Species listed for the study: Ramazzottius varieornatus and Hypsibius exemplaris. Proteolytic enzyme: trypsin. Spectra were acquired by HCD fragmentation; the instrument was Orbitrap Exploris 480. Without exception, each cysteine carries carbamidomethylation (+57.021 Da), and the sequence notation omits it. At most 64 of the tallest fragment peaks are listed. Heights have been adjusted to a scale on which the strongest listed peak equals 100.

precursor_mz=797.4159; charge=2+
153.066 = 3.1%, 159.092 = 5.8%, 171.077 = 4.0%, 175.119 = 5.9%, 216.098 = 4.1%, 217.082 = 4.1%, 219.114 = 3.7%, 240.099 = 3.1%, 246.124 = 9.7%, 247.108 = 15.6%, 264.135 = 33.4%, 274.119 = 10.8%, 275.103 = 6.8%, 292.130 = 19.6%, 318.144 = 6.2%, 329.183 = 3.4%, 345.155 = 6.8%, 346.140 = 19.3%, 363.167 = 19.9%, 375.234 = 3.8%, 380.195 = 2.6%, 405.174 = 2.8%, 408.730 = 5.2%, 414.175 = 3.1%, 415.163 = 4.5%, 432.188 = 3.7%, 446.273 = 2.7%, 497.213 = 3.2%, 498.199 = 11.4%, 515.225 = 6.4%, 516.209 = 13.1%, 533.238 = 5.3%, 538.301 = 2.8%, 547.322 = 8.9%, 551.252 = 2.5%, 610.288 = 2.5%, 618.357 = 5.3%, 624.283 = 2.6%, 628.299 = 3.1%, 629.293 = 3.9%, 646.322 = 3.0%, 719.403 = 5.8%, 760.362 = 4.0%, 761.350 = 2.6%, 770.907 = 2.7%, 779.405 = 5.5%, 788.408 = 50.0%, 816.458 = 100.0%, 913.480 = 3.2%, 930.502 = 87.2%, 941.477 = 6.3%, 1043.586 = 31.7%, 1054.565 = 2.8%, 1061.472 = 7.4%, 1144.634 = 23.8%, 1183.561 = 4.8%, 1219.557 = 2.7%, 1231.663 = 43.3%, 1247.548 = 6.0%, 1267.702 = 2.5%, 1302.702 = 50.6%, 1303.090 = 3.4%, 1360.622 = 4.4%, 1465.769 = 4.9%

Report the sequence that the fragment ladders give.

The precursor ion at m/z 797.4159 carries charge 2+, so its neutral mass is 1592.817 Da.

y series, C-terminal end first, starting from the mass of water plus a proton (19.018):
y1 175.119: +156.101 = R
y3 375.234: +200.115 = perhaps L/I + S, or T + V (order unknown)
y4 446.273: +71.039 = A
y5 547.322: +101.049 = T
y6 618.357: +71.035 = A
y7 719.403: +101.046 = T
y8 816.458: +97.055 = P
y9 930.502: +114.044 = N
y10 1043.586: +113.084 = L/I
y11 1144.634: +101.048 = T
y12 1231.663: +87.029 = S
y13 1302.702: +71.039 = A
y14 1465.769: +163.067 = Y
Step from the last y ion to MH+: 128.06 = Q

From a start of one proton (1.007), the b ions read from the N-terminal end:
b2 292.130: +291.123 = perhaps Q + Y (order unknown)
b3 363.167: +71.037 = A
b5 551.252: +188.085 = perhaps S + T (order unknown)

Combined: QYASTLNPTATA<200.115>R. These steps give only the mass of each gap. Each L may be isoleucine.

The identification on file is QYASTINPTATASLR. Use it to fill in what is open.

SL weighs 200.116, for the gap of 200.115.
Total: 1592.816 Da calculated, 1592.817 Da from the precursor.

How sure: 0.99
Ions assigned: 816.46 = y8, 930.50 = y9, 1302.70 = y13, 788.41 = p-H2O++, 1231.66 = y12, 264.14 = a2, 1043.59 = y10, 1144.63 = y11, 363.17 = b3, 292.13 = b2, 346.14 = b3-NH3, 274.12 = b2-H2O, 547.32 = y5, 345.16 = b3-H2O, 275.10 = b2-NH3, 175.12 = y1, 719.40 = y7, 533.24 = b5-H2O, 618.36 = y6, 408.73 = y8++, 1465.77 = y14, 760.36 = b7-H2O, 375.23 = y3, 432.19 = b4-H2O, 329.18 = int(TIN), 913.48 = y9-NH3, 646.32 = b6-H2O, 446.27 = y4, 761.35 = b7-NH3, 551.25 = b5